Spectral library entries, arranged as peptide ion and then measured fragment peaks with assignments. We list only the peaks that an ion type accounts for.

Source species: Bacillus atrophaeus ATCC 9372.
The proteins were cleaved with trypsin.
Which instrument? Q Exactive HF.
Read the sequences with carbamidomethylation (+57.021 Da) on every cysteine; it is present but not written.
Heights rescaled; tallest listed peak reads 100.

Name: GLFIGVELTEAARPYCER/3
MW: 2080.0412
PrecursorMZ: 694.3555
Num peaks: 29
143.118 8 a2
171.113 7 b2
175.119 7 y1
215.139 1 int. LT
233.164 11 int. LF-CO
261.160 3 int. LF
286.138 2 int. GVE
318.180 21 b3
511.746 5 y8(2+)
576.266 2 y9(2+)
626.790 5 y10(2+)
683.332 12 y11(2+)
688.348 2 prec-H2O(3+)
724.302 5 y5
738.849 2 y12-H2O(2+)
739.351 2 y12-H2O(2+) iso1
747.853 22 y12(2+)
797.388 15 y13(2+)
816.898 2 y14-H2O(2+)
817.393 3 y14-H2O(2+) iso1
825.898 100 y14(2+)
873.434 1 y15-H2O(2+)
882.441 32 y15(2+)
934.415 2 y7-NH3
955.974 15 y16(2+)
1004.477 2 y8-H2O
1005.461 3 y8-NH3
1134.498 2 y9-NH3
1477.671 2 y12-NH3
Estimated confidence: almost certain, 99%

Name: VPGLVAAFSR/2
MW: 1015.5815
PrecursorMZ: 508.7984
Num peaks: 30
72.081 34 immonium V
86.097 15 immonium L/I
127.086 4 int. PG-CO
143.117 2 int. GL-CO
155.081 50 int. PG
169.133 24 a2
171.112 4 int. GL
175.119 7 y1
185.165 4 int. LV-CO
197.128 13 b2
213.157 2 int. LV
245.124 2 y2-NH3
254.149 13 b3
262.150 3 y2
268.165 59 int. PGL
270.180 2 int. GLV
290.147 1 int. AAF
325.682 2 y6(2+)
339.238 34 a4
367.233 32 b4
392.190 3 y3-NH3
409.219 10 y3
459.262 87 y9(2+)
466.304 2 b5
480.255 29 y4
551.292 100 y5
650.360 80 y6
763.443 22 y7
820.465 71 y8
917.517 16 y9
Estimated confidence: almost certain, 99%

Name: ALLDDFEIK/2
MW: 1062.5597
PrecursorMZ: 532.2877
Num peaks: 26
84.045 3 immonium E-H2O
84.081 8 immonium K-NH3
86.097 100 immonium L/I
120.081 10 immonium F
129.102 11 y1-H2O
130.086 4 y1-NH3
147.112 9 y1
157.133 90 a2
185.128 37 b2
199.180 7 int. LL-CO
201.122 3 int. LD-CO
227.175 2 int. LL
229.117 2 int. LD
260.196 14 y2
263.101 2 int. DF
277.117 5 int. FE
371.228 3 y3-H2O
378.127 3 int. DDF
389.241 3 y3
390.201 3 int. FEI
392.143 6 int. DFE
507.174 11 int. DDFE
536.308 9 y4
651.335 12 y5
766.360 29 y6
879.445 38 y7
Estimated confidence: almost certain, 99%